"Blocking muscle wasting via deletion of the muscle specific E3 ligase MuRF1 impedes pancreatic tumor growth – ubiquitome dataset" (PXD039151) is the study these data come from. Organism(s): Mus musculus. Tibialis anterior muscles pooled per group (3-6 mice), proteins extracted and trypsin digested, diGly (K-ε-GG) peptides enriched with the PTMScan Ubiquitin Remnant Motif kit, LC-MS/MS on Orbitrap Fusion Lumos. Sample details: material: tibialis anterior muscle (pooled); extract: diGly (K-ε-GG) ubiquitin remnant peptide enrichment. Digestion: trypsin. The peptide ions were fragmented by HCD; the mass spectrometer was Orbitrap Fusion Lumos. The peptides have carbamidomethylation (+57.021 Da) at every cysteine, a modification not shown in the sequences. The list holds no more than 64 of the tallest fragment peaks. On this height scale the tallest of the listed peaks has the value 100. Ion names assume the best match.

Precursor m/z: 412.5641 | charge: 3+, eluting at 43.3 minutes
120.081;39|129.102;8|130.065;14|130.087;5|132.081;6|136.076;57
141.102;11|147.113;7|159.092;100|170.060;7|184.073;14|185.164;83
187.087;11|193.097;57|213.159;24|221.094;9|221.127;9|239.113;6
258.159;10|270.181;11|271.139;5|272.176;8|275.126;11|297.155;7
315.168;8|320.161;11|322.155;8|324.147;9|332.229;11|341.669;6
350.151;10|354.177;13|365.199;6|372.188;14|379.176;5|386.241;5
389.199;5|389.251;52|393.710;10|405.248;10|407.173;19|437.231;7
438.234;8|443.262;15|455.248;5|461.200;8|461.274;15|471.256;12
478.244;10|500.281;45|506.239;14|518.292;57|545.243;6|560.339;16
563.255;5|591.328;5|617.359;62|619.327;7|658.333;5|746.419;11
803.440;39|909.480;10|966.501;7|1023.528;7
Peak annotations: 159.092 -> immonium W, 185.164 -> a(2), 617.359 -> y(4), 136.076 -> immonium Y, 193.097 -> internal GY-28, 518.292 -> y(3), 389.251 -> y(2), 500.281 -> y(3)-18, 803.440 -> y(5), 213.159 -> b(2), 407.173 -> internal GYW, 506.239 -> internal VGYW, 372.188 -> internal EK[+114.0429], 354.177 -> internal EK[+114.0429]-18, 471.256 -> internal VEK[+114.0429], 270.181 -> b(3), 320.161 -> internal VGY, 393.710 -> y(5)-17^2+, 350.151 -> internal YW, 221.094 -> internal GY, 129.102 -> y(1)-18, 322.155 -> internal YW-28, 966.501 -> y(6), 1023.528 -> y(7), 619.327 -> b(5), 147.113 -> y(1), 130.087 -> y(1)-17, 591.328 -> a(5)
Likeliest peptide: IVGYWVEK[+114.0429]K (99%)
Molecular formula: C59H90N14O15; Explained intensity: 69%; Source protein: Titin (Ttn, A2ASS6); Residues: 30661-30669; Taxon: Mus musculus; Neutral mass: 1234.670 Da; Order not fixed by the main ion series: I1-V2